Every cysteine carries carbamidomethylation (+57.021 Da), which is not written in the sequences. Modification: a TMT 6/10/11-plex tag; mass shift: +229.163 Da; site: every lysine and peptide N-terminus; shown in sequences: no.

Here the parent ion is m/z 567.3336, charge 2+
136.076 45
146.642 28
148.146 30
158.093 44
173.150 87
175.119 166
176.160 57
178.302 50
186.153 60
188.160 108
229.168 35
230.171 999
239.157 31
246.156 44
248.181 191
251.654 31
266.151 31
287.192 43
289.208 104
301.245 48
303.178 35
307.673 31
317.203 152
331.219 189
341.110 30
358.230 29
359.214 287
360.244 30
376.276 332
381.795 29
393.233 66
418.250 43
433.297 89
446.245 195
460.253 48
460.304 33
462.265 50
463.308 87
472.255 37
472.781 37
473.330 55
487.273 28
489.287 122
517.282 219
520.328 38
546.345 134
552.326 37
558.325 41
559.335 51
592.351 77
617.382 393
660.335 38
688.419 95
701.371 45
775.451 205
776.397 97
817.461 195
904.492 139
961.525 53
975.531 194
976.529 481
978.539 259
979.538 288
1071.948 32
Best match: ESAPSGK
Conf.: secure, 99%
Could also be: none
Calculated mass: 1132.6494 Da | Matched intensity: 45% | Bond coverage: 6 of 6 | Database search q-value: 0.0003 | Protein: A-kinase anchor protein 5 (Akap5, D3YVF0) | Protein positions: 280-286 | Neutral mass: 1132.653 Da | Order taken from the database: none
Annotated peaks:
- 376.276: y1 +K
- 433.297: y2 +G
- 520.328: y3 +S
- 617.382: y4 +P
- 688.419: y5 +A
- 775.451: y6 +S
- 359.214: b1 +E
- 446.245: b2 +S
- 517.282: b3 +A
- 701.371: b5 +PS
- 331.219: a1
- 418.250: a2
- 489.287: a3
- 558.325: prec-H2O^2
- 230.171: intact tag

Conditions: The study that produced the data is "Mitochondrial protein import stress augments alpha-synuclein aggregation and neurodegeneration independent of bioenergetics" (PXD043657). Species sampled: Mus musculus. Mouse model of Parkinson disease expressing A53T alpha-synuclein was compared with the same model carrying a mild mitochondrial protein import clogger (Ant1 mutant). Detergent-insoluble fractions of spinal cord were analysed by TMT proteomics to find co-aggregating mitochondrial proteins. Experimental condition: material: spinal cord, Triton X-100 insoluble fraction; extract: 0.5% Triton X-100 insoluble fraction. The protease here was trypsin. Instrument = Orbitrap Fusion Lumos.